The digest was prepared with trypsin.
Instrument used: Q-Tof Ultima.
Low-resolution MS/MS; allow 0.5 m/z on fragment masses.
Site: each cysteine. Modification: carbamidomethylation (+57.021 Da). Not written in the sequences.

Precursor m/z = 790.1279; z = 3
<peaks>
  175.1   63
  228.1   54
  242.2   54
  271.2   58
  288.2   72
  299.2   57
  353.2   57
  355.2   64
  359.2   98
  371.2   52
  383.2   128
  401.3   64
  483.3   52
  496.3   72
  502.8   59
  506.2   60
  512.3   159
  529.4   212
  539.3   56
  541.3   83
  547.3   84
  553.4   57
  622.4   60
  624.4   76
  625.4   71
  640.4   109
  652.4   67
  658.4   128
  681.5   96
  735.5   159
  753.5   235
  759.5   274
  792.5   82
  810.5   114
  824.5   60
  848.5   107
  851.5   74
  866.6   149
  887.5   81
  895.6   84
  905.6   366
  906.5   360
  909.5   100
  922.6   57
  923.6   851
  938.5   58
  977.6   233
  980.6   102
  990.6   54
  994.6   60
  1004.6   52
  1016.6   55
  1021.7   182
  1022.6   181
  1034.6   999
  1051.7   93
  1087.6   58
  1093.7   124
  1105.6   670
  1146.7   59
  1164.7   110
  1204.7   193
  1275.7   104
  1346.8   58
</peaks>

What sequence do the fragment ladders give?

Precursor m/z 790.1279 at 3+ works out to 2367.362 Da neutral mass.

The y series goes from the C-terminus, and its starting value is water plus a proton (19.018):
y1 175.1: +156.1 = R
y2 288.2: +113.1 = L/I
y3 401.3: +113.1 = L/I
y4 529.4: +128.1 = K/Q
y5 658.4: +129.0 = E
y6 759.5: +101.1 = T
y7 906.5: +147.0 = F
y8 977.6: +71.1 = A
y9 1034.6: +57.0 = G
y10 1105.6: +71.0 = A
y11 1204.7: +99.1 = V
y12 1275.7: +71.0 = A
y13 1346.8: +71.1 = A
From the last y ion up to MH+: 1021.6 = unidentified residues

b ladder from the N-terminus, baseline proton = 1.007:
b(n) 371.2: +370.2 = unidentified residues
b(n) 640.4: +269.2 = perhaps L/I + R (order unknown)
b(n) 753.5: +113.1 = L/I
b(n) 866.6: +113.1 = L/I
b(n) 923.6: +57.0 = G
b(n) 1093.7: +170.1 = perhaps A + V, or G + L/I (order unknown)
b(n) 1164.7: +71.0 = A

Across the two ladders, b 923.6 to the complement of y 1346.8: 99.0 = V

Partial sequence: [370.2 Da][269.2 Da]LLGVAAVAGAFTE(K/Q)LLR. L is written for L/I.

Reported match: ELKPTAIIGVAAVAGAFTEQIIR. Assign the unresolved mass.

The gap of 370.2 is ELK, calculated 370.222.
The gap of 269.2 is PTA, calculated 269.138.
Total: 2367.353 Da calculated, 2367.362 Da from the precursor.

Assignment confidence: 99%
Identified fragments: 175.1: y_1, 271.2: y_2-NH3, 288.2: y_2, 353.2: b_3-H2O, 371.2: b_3, 383.2: y_3-H2O, 401.3: y_3, 529.4: y_4, 541.3: a_5, 547.3: b_11++, 553.4: y_10++, 622.4: b_6-H2O, 640.4: b_6, 658.4: y_5, 735.5: b_7-H2O, 753.5: b_7, 759.5: y_6, 848.5: b_8-H2O, 866.6: b_8, 895.6: a_9, 905.6: b_9-H2O, 906.5: y_7, 923.6: b_9, 977.6: y_8, 990.6: y_20-H2O++, 994.6: a_10, 1004.6: b_10-H2O, 1016.6: y_9-H2O, 1034.6: y_9, 1087.6: y_10-H2O, 1093.7: b_11, 1105.6: y_10, 1146.7: b_12-H2O, 1164.7: b_12, 1204.7: y_11, 1275.7: y_12, 1346.8: y_13